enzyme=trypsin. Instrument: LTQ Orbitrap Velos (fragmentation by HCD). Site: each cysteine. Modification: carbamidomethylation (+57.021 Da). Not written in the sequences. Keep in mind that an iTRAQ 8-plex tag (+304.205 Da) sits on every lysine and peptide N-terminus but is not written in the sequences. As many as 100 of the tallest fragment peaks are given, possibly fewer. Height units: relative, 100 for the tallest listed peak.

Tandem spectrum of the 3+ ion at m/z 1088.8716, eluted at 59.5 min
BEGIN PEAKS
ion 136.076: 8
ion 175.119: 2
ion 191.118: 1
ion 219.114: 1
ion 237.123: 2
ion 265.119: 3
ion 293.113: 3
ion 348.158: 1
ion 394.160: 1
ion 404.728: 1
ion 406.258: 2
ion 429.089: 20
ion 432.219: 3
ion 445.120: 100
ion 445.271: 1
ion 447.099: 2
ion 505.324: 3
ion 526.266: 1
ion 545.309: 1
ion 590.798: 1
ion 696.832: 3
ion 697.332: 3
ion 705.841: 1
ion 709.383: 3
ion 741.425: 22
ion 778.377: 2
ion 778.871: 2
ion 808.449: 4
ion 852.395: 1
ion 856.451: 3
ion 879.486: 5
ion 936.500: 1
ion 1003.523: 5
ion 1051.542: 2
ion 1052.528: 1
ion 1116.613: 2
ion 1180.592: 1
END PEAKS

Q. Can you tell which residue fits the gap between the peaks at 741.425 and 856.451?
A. The observed gap, 115.026, agrees with the residue mass of aspartate (D), 115.027.

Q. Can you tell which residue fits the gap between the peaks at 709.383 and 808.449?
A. That is a gap of 99.066, so it matches valine (V) (residue mass 99.068).

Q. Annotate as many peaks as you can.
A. 175.119 is y1, 432.219 is y3, 545.309 is y4, 741.425 is y6, 856.451 is y7, 1003.523 is y8, 1116.613 is y9, 406.258 is b1, 505.324 is b2, 709.383 is b4, 808.449 is b5, 879.486 is b6, 936.500 is b7, 1051.542 is b8, 1180.592 is b9, 348.158 is internal-FAE, 394.160 is internal-ETY, 136.076 is Y immonium, 1052.528 is b8 M+1

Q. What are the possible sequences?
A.
- TVGM[Oxidation]VAGDEETYEVFAELFDPVIQER (confidence 0.99)

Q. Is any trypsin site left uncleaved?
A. None.

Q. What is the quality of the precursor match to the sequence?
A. Calculation gives m/z 1088.8690, hence an error of +2.4 ppm.

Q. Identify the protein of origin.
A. Creatine kinase U-type, mitochondrial (Ckmt1, P25809, Rattus norvegicus), residues 105 to 130.